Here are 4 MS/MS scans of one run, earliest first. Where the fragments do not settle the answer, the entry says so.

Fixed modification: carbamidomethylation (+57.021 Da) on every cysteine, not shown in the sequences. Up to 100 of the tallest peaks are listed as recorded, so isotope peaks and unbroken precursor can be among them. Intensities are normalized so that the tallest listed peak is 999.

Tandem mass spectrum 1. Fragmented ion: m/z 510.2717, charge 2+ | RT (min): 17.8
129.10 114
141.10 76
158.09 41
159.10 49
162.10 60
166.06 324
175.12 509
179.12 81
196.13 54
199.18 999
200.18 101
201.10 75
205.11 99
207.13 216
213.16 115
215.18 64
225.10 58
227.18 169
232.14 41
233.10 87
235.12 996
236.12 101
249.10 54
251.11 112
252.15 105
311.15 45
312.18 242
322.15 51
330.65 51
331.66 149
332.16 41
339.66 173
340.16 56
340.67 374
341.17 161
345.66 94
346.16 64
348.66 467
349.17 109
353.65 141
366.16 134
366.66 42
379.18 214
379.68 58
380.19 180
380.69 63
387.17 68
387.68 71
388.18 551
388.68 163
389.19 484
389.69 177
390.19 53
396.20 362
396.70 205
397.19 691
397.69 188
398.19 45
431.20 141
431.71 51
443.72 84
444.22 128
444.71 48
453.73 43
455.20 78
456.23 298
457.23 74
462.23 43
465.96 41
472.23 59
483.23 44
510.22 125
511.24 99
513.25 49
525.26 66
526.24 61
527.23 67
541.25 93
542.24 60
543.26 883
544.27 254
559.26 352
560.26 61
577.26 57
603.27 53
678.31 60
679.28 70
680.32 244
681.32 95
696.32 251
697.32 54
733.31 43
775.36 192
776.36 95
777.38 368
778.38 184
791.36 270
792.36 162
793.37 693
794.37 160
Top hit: LIPH[Oxidation]SGSHR (leaning, 65%); or LIP[Oxidation]HSGSHR (doubtful, 5%); or something unlisted (doubtful, 30%)
Neutral mass: 1018.529 Da
Annotated peaks for the first candidate: 158.09 -> y1-NH3 | 175.12 -> y1 | 199.18 -> a2 | 200.18 -> a2 isotope | 225.10 -> int(SH) | 227.18 -> b2 | 251.11 -> int(PH[Oxidation]) | 312.18 -> y2 | 339.66 -> y6-H2O++ | 340.16 -> y6-H2O++ isotope | 348.66 -> y6++ | 349.17 -> y6++ isotope | 388.18 -> y7-H2O++ | 388.68 -> y7-H2O++ isotope | 397.19 -> y7++ | 397.69 -> y7++ isotope | 453.73 -> y8++ | 456.23 -> y4 | 457.23 -> y4 isotope | 525.26 -> y5-H2O | 526.24 -> y5-NH3 | 543.26 -> y5 | 544.27 -> y5 isotope | 678.31 -> y6-H2O | 679.28 -> y6-NH3 | 696.32 -> y6 | 697.32 -> y6 isotope | 775.36 -> y7-H2O | 776.36 -> y7-H2O isotope | 793.37 -> y7 | 794.37 -> y7 isotope

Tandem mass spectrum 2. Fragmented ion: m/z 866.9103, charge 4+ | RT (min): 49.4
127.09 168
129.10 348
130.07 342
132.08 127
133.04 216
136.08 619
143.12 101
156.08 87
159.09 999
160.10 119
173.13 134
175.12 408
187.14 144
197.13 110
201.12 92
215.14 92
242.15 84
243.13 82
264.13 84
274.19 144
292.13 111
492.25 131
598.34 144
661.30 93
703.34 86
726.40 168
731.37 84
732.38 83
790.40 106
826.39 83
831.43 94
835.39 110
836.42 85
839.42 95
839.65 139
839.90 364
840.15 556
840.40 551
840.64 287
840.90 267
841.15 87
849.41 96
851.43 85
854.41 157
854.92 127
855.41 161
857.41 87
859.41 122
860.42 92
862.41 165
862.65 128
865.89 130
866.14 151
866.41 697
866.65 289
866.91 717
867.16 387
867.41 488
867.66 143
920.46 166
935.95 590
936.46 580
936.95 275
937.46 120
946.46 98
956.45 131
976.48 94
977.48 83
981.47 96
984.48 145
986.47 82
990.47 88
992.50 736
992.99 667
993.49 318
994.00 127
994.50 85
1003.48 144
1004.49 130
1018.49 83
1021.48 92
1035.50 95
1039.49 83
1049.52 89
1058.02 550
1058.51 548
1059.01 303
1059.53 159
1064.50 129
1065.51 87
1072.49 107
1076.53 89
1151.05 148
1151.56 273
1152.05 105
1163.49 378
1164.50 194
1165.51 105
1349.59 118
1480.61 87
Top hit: CNSIRVESGCWMIYERPNYQGHQYFLR via the M+1 peak (confident, 99%)
Matched intensity: 59%; Bond coverage: 11 of 26; Neutral mass: 3463.612 Da (M+1 peak)
Annotated peaks: 133.04 -> a1 | 136.08 -> Y immonium | 159.09 -> W immonium | 160.10 -> W immonium isotope | 173.13 -> int(SI-CO) | 175.12 -> y1 | 201.12 -> int(SI) | 264.13 -> int(YQ-CO) | 292.13 -> int(YQ) | 598.34 -> y4 | 703.34 -> y11-NH3++ | 726.40 -> y5 | 854.41 -> y13++ | 859.41 -> b7 | 860.42 -> b7 isotope | 862.41 -> parent-NH3++++ | 862.65 -> parent-NH3++++ isotope | 866.65 -> parent++++ | 866.91 -> parent++++ isotope | 867.16 -> parent++++ 2nd isotope | 867.41 -> parent++++ 3rd isotope | 920.46 -> y7 | 935.95 -> y14++ | 936.46 -> y14++ isotope | 936.95 -> y14++ 2nd isotope | 937.46 -> y14++ 3rd isotope | 992.50 -> y15++ | 992.99 -> y15++ isotope | 993.49 -> y15++ 2nd isotope | 994.00 -> y15++ 3rd isotope | 1003.48 -> b9 | 1004.49 -> b9 isotope | 1049.52 -> y16-NH3++ | 1058.02 -> y16++ | 1058.51 -> y16++ isotope | 1059.01 -> y16++ 2nd isotope | 1151.05 -> y17++ | 1151.56 -> y17++ isotope | 1152.05 -> y17++ 2nd isotope | 1163.49 -> b10 | 1164.50 -> b10 isotope | 1165.51 -> b10 2nd isotope | 1349.59 -> b11 | 1480.61 -> b12

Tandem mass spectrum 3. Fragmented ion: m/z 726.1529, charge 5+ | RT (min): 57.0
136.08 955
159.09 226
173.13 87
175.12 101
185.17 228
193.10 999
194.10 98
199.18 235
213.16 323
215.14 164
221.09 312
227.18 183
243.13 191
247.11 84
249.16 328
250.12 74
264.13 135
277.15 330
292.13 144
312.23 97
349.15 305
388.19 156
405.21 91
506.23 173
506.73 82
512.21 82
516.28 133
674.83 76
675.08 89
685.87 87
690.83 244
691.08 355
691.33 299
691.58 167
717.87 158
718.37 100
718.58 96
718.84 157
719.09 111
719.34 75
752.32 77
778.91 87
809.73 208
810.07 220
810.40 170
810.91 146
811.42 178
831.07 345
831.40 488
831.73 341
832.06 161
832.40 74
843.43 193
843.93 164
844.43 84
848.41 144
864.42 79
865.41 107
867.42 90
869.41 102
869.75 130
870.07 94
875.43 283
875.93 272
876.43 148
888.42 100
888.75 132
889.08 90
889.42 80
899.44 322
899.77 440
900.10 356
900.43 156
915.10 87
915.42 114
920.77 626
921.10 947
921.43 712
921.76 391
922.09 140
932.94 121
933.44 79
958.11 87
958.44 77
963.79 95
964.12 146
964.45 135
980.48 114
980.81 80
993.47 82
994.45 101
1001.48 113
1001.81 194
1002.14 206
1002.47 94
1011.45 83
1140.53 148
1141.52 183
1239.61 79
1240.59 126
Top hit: GYQYLLEPGDFRHWN[Deamidated]EWGAFQPQM[Oxidation]QSLRR (leaning, 75%); or GYQYLLEPGDFRHWNEWGAFQPQM[Oxidation]QSLRR via the M+1 peak (doubtful, 10%); or something unlisted (doubtful, 15%)
Neutral mass: 3625.728 Da
Annotated peaks for the first candidate: 136.08 -> Y immonium | 159.09 -> W immonium | 175.12 -> y1 | 193.10 -> a2 | 194.10 -> a2 isotope | 221.09 -> b2 | 349.15 -> b3 | 405.21 -> int(QYL) | 512.21 -> b4 | 516.28 -> y8++ | 685.87 -> y12-CH4SO++ | 717.87 -> y12++ | 718.37 -> y12++ isotope | 831.07 -> y19+++ | 831.40 -> y19+++ isotope | 831.73 -> y19+++ 2nd isotope | 843.43 -> y14-CH4SO++ | 843.93 -> y14-CH4SO++ isotope | 844.43 -> y14-CH4SO++ 2nd isotope | 867.42 -> b7 | 869.41 -> y20+++ | 869.75 -> y20+++ isotope | 870.07 -> y20+++ 2nd isotope | 875.43 -> y14++ | 875.93 -> y14++ isotope | 876.43 -> y14++ 2nd isotope | 888.42 -> y21+++ | 888.75 -> y21+++ isotope | 889.08 -> y21+++ 2nd isotope | 889.42 -> y21+++ 3rd isotope | 920.77 -> y22+++ | 921.10 -> y22+++ isotope | 921.43 -> y22+++ 2nd isotope | 921.76 -> y22+++ 3rd isotope | 932.94 -> y15++ | 933.44 -> y15++ isotope | 963.79 -> y23+++ | 964.12 -> y23+++ isotope | 964.45 -> y23+++ 2nd isotope | 1001.48 -> y24+++ | 1001.81 -> y24+++ isotope | 1002.14 -> y24+++ 2nd isotope | 1002.47 -> y24+++ 3rd isotope

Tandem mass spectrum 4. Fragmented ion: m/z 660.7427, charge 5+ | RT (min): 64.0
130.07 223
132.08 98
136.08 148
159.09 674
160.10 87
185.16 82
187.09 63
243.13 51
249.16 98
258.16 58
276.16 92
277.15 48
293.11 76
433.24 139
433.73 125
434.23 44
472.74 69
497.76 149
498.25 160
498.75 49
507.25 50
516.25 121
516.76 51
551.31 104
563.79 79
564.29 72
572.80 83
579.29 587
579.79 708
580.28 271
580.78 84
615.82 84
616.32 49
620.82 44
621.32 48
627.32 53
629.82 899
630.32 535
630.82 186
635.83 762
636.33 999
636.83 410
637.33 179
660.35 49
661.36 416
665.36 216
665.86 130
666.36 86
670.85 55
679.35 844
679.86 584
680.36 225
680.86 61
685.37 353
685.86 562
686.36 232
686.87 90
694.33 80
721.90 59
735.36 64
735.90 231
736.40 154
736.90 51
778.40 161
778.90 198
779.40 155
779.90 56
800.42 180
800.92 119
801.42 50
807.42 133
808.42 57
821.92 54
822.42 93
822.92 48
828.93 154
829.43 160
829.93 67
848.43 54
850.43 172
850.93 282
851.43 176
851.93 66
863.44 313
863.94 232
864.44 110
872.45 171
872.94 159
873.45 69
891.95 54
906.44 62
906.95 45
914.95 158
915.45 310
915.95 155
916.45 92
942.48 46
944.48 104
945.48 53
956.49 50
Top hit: FRFNEIHSLNVLEGSWVLYELSNYRGR via the M+1 peak (fairly confident, 85%); or something unlisted (doubtful, 15%)
Matched intensity: 86%; Bond coverage: 17 of 26; Neutral mass: 3298.677 Da (M+1 peak)
Annotated peaks: 136.08 -> Y immonium | 159.09 -> W immonium | 160.10 -> W immonium isotope | 243.13 -> int(EI) | 249.16 -> int(LY-CO) | 276.16 -> y4++ | 277.15 -> int(LY) | 293.11 -> int(YE) | 433.24 -> y7++ | 472.74 -> b7++ | 497.76 -> y8++ | 507.25 -> b8-H2O++ | 516.25 -> b8++ | 516.76 -> b8++ isotope | 551.31 -> y4 | 563.79 -> b9-H2O++ | 564.29 -> b9-H2O++ isotope | 572.80 -> b9++ | 579.29 -> y9++ | 579.79 -> y9++ isotope | 580.28 -> y9++ 2nd isotope | 580.78 -> y9++ 3rd isotope | 620.82 -> b10-H2O++ | 621.32 -> b10-H2O++ isotope | 627.32 -> y10-NH3++ | 629.82 -> b10++ | 630.32 -> b10++ isotope | 630.82 -> b10++ 2nd isotope | 635.83 -> y10++ | 636.33 -> y10++ isotope | 636.83 -> y10++ 2nd isotope | 637.33 -> y10++ 3rd isotope | 679.35 -> b11++ | 679.86 -> b11++ isotope | 680.36 -> b11++ 2nd isotope | 680.86 -> b11++ 3rd isotope | 685.37 -> y11++ | 685.86 -> y11++ isotope | 686.36 -> y11++ 2nd isotope | 686.87 -> y11++ 3rd isotope | 694.33 -> b5 | 735.90 -> b12++ | 778.40 -> y12++ | 778.90 -> y12++ isotope | 779.40 -> y12++ 2nd isotope | 800.42 -> b13++ | 800.92 -> b13++ isotope | 801.42 -> b13++ 2nd isotope | 807.42 -> b6 | 808.42 -> b6 isotope | 821.92 -> y13++ | 822.42 -> y13++ isotope | 822.92 -> y13++ 2nd isotope | 828.93 -> b14++ | 829.43 -> b14++ isotope | 829.93 -> b14++ 2nd isotope | 848.43 -> y7-NH3 | 850.43 -> y14++ | 850.93 -> y14++ isotope | 851.43 -> y14++ 2nd isotope | 851.93 -> y14++ 3rd isotope | 863.44 -> b15-H2O++ | 863.94 -> b15-H2O++ isotope | 864.44 -> b15-H2O++ 2nd isotope | 872.45 -> b15++ | 872.94 -> b15++ isotope | 873.45 -> b15++ 2nd isotope | 906.44 -> y15-NH3++ | 906.95 -> y15-NH3++ isotope | 914.95 -> y15++ | 915.45 -> y15++ isotope | 915.95 -> y15++ 2nd isotope | 916.45 -> y15++ 3rd isotope | 944.48 -> b7 | 945.48 -> b7 isotope | 956.49 -> b16-H2O++

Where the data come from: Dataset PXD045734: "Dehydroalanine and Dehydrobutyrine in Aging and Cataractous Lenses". Taxon: Homo sapiens. Sample details: material: lens fiber cells; extract: urea-insoluble fraction; lens region: outer nucleus. The protease used was trypsin. Run on Q Exactive, fragmented with HCD.